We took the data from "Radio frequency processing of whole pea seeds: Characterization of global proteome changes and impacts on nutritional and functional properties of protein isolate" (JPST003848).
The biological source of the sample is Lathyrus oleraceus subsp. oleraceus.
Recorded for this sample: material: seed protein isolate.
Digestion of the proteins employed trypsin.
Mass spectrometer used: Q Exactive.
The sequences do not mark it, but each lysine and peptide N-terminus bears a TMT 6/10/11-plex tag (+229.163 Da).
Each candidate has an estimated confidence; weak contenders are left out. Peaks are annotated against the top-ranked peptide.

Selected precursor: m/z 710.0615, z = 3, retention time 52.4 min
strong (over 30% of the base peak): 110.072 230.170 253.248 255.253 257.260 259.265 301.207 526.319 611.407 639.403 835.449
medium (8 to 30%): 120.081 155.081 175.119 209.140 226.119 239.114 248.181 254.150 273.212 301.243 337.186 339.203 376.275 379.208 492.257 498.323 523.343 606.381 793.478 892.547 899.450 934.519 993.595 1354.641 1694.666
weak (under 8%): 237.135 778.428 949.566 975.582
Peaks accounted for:
| m/z | ion |
|---|---|
| 639.403 | b(4) |
| 230.170 | intact tag |
| 110.072 | immonium H |
| 835.449 | y(6)-CH4SO |
| 526.319 | b(3) |
| 301.207 | b(1) |
| 611.407 | a(4) |
| 376.275 | y(1) |
| 606.381 | y(3)-CH4SO |
| 273.212 | a(1) |
| 993.595 | b(8) |
| 793.478 | b(6) |
| 892.547 | b(7) |
| 934.519 | y(7)-CH4SO |
| 523.343 | y(2) |
| 254.150 | PGV internal |
| 899.450 | y(6) |
| 492.257 | PGVTH internal |
| 339.203 | PQI internal |
| 498.323 | a(3) |
| 120.081 | immonium F |
| 975.582 | b(8)-H2O |
| 778.428 | y(5)-CH4SO |
Peptide call: APQIPGVTHVGGDM[Oxidation]FK (0.99)
Elemental formula: C90[13C]8H156N22[15N]2O26S | Monoisotopic mass: 2127.1552 Da | Backbone bonds with an ion: 9 of 15 | Organism: Pisum sativum | Order not fixed by the main ion series: P2-Q3, P5-G6, H9-V10, G11-M14